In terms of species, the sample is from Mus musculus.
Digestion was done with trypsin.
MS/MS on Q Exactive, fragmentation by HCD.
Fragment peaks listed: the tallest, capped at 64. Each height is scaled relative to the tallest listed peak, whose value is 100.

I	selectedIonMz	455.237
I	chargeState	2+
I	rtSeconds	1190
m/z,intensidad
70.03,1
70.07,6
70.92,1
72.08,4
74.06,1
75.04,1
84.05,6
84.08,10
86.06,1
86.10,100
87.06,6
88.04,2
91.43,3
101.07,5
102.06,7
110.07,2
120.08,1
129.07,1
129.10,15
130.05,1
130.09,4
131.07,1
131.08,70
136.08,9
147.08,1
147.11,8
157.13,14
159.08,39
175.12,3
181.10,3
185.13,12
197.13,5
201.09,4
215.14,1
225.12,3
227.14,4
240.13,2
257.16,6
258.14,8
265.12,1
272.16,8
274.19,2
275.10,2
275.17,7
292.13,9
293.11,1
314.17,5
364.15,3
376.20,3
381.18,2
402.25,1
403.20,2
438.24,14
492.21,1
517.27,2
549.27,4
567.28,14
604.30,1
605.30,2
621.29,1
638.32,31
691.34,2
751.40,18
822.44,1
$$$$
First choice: SALAEYQK
Estimated confidence: near certain
Elemental formula: C40H64N10O14; Calculated mass: 908.4603 Da; Matched intensity: 86%; Bonds covered: 7 of 7; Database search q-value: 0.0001; Protein's organism: Mus musculus; Observed mass: 908.459 Da; Order not shown by the fragments: none
Marked peaks:
84.05: imm. E-H2O
84.08: imm. K-NH3
86.10: imm. L/I
101.07: imm. Q
102.06: imm. E
129.10: y1-H2O+
130.09: y1-NH3+
131.08: a2+
136.08: imm. Y
147.11: y1+
157.13: AL-CO internal
159.08: b2+
185.13: AL internal
201.09: AE internal
257.16: y2-H2O+
258.14: y2-NH3+
265.12: EY-CO internal
272.16: b3+
275.10: EY-H2O internal
275.17: y2+
292.13: YQ internal
293.11: EY internal
314.17: LAE internal
364.15: AEY internal
376.20: y6++
438.24: y3+
492.21: AEYQ internal
549.27: y4-H2O+
567.28: y4+
621.29: y5-NH3+
638.32: y5+
751.40: y6+
822.44: y7+